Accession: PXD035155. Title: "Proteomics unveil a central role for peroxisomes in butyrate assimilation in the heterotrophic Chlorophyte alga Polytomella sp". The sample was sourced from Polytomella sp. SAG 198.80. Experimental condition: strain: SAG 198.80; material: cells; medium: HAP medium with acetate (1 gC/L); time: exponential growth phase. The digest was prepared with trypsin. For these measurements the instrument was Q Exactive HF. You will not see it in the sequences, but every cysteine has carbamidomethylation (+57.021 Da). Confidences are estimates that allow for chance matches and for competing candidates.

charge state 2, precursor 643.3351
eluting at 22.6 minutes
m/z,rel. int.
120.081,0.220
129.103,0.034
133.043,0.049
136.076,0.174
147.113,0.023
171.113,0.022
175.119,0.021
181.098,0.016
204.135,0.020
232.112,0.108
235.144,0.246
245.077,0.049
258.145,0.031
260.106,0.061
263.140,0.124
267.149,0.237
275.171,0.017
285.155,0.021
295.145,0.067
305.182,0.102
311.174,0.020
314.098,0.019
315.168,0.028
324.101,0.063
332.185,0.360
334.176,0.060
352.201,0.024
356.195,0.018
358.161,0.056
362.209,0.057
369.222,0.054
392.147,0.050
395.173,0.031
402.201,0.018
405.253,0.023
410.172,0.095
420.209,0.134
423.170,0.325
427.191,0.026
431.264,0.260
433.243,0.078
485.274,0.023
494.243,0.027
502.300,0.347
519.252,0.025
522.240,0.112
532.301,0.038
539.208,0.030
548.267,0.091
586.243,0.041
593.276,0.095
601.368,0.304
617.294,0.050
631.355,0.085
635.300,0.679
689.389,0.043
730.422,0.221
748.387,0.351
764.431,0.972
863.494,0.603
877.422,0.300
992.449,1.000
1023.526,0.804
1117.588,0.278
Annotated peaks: 129.103 [y_1-H2O]; 133.043 [imm C(cam)]; 136.076 [imm Y]; 147.113 [y_1]; 171.113 [int(VA)]; 232.112 [int(CV-CO)]; 235.144 [a_2]; 258.145 [y_2-NH3]; 260.106 [int(CV)]; 263.140 [b_2]; 275.171 [y_2]; 285.155 [int(VGQ)]; 315.168 [y_3-NH3]; 324.101 [int(YC)]; 334.176 [int(YVA)]; 356.195 [int(AVGQ)]; 362.209 [int(VYV)]; 395.173 [a_3]; 423.170 [b_3]; 431.264 [y_4]; 433.243 [int(VYVA)]; 485.274 [y_5-NH3]; 494.243 [a_4]; 502.300 [y_5]; 522.240 [b_4]; 601.368 [y_6]; 764.431 [y_7]; 863.494 [y_8]; 1023.526 [y_9]
Best hit: VYCVYVAVGQK 0.99
Molecular formula: C59H92N14O16S
Calculated monoisotopic mass: 1284.6536 Da
Error: +1.6 ppm
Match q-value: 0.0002
Measured neutral mass: 1284.656 Da